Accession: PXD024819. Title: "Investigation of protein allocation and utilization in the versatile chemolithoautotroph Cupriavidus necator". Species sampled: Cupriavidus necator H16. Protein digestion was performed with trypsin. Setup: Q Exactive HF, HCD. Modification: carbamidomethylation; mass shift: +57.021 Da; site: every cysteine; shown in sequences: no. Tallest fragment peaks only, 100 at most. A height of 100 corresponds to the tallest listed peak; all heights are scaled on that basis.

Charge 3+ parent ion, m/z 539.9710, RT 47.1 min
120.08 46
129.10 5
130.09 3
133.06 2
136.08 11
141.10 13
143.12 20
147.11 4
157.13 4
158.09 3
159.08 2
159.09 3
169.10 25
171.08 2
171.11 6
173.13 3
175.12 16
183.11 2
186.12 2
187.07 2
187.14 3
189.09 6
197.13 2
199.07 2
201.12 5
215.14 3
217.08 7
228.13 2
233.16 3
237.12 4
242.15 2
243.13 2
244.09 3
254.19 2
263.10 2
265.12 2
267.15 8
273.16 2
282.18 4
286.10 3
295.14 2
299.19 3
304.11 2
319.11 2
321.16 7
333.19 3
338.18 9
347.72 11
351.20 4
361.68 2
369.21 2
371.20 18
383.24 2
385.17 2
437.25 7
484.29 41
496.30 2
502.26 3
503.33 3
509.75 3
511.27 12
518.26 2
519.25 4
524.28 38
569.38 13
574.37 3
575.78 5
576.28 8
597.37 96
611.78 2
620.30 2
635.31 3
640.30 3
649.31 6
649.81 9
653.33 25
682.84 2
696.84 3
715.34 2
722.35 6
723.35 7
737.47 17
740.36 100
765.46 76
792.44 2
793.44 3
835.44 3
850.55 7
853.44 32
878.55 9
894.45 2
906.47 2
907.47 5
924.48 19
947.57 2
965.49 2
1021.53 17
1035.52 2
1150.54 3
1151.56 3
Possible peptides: {"RVDLLPAISESVYR": 0.99}
Mods: none
Formula: C72H120N20O22
Calculated mass: 1616.8886 Da
Precursor mass error: +1.6 ppm
Intensity explained: 79%
Backbone bonds with an ion: 11 of 13
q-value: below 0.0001
From protein: Protein HflC (hflC1, Q0K970)
Position in protein: 170-183
Protein's organism: Cupriavidus necator
Residues the ladder does not order: R1-D3
Ion assignments:
175.12 y1
338.18 y2
437.25 y3
524.28 y4
653.33 y5
740.36 y6
853.44 y7
924.48 y8
1021.53 y9
511.27 y9^2+
371.20 b3
484.29 b4
597.37 b5
299.19 b5^2+
347.72 b6^2+
765.46 b7
383.24 b7^2+
878.55 b8
158.09 y1-17
321.16 y2-17
635.31 y5-18
722.35 y6-18
361.68 y6-18^2+
835.44 y7-18
906.47 y8-18
502.26 y9-18^2+
120.08 b2-17^2+
947.57 b9-18
569.38 a5
737.47 a7
850.55 a8
141.10 PA-28 internal
169.10 PA internal
173.13 IS-28 internal
183.11 IS-18 internal
189.09 SE-28 internal
199.07 SE-18 internal
201.12 IS internal
217.08 SE internal
282.18 LPA internal
286.10 SES-18 internal
304.11 SES internal
369.21 PAIS internal
136.08 Y immonium